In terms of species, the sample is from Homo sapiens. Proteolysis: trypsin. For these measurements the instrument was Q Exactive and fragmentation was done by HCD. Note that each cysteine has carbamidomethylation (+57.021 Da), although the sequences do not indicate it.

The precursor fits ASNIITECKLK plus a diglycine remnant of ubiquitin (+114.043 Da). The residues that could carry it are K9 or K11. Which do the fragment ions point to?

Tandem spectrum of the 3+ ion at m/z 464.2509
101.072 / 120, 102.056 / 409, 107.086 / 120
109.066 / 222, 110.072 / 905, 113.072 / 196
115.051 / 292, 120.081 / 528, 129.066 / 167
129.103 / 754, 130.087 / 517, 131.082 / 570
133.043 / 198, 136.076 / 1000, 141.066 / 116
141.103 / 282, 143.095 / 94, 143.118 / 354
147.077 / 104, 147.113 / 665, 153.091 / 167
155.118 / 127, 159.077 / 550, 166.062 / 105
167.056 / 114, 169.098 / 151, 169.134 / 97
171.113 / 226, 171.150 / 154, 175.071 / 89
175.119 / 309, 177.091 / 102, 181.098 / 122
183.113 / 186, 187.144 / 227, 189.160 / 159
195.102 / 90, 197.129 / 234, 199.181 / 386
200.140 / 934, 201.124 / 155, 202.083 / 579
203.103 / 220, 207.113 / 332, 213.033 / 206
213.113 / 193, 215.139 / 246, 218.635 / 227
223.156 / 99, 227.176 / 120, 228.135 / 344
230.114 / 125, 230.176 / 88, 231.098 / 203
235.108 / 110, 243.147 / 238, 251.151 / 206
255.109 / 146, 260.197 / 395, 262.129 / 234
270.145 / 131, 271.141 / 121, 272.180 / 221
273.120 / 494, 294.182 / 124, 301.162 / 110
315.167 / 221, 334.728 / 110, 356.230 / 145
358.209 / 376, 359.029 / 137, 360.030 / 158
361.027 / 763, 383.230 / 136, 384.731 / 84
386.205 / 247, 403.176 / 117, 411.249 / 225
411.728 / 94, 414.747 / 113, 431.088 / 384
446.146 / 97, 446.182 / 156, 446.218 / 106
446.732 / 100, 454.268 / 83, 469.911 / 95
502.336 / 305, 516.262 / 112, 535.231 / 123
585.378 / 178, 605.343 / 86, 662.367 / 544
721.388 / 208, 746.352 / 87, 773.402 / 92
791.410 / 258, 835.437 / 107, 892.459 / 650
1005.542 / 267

Assigned site K9: ASNIITECK(gg)LK. ion(s): y1 at 147.113 and y2 at 260.197 | fits: K9 | does not fit: K11.

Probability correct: 99%
Marked peaks: 129.103 (y1-H2O), 147.113 (y1), 892.459 (y6), 131.082 (a2), 159.077 (b2), 662.367 (y4), 130.087 (y1-NH3), 273.120 (b3), 102.056 (immonium E), 260.197 (y2), 358.209 (a4), 502.336 (y3), 1005.542 (y7), 791.410 (y5), 386.205 (b4), 315.167 (internal-SNI), 133.043 (immonium C(cam)), 255.109 (b3-H2O), 141.066 (b2-H2O), 516.262 (internal-CK(gg)L), 446.732 (y6²⁺), 773.402 (y5-H2O)